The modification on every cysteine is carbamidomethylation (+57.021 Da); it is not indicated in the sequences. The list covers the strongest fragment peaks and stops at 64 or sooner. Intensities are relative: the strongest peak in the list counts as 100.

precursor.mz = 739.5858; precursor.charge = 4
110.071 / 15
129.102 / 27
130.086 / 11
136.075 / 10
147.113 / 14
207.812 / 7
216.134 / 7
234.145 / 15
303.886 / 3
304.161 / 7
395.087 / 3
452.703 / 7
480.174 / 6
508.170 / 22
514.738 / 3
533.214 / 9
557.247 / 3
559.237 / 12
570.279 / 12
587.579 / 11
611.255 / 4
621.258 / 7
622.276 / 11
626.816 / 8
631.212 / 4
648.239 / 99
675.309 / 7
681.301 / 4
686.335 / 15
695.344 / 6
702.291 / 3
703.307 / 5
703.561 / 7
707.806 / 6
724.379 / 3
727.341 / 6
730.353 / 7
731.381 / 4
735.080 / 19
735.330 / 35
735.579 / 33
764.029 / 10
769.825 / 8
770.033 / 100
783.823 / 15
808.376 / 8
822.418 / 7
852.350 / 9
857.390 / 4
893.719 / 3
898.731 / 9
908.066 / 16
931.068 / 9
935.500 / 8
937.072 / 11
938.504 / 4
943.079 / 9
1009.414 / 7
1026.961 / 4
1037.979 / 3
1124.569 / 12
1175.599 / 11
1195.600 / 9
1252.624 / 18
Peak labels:
770.033  y20+++
648.239  b5
735.330  precursor-NH3++++
735.579  precursor-NH3++++ M+1
129.102  y1-H2O
735.080  precursor-H2O++++
1252.624  y12
908.066  b23+++
110.071  imm(H)
234.145  y2
686.335  y13-H2O++
783.823  b12++
147.113  y1
1124.569  y10
622.276  b10++
130.086  y1-NH3
937.072  b24+++
587.579  b14+++
136.075  imm(Y)
852.350  b13++
533.214  b4
1195.600  y11
626.816  y12++
808.376  y21+++
1009.414  b17++
216.134  y2-H2O
695.344  y13++
611.255  b15+++
631.212  b5-NH3
938.504  y8
1026.961  y18++
702.291  b11++
Rank 1: RCTDDVRPQDCYHGAGEQYRGTVSK
P(correct): 99%
Other candidates: none close
Bonds covered: 12 of 24
Observed mass: 2954.314 Da
Order taken from the database: R1-D4, V6-R7, P8-D10, G16-E17, Q18-V23

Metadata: Derived from Homo sapiens. Conditions of this sample: material: right atrium biopsy; clinical group: mitral valve regurgitation; fraction: 1. The digestion used trypsin. Fragmentation: HCD; instrument: Q Exactive.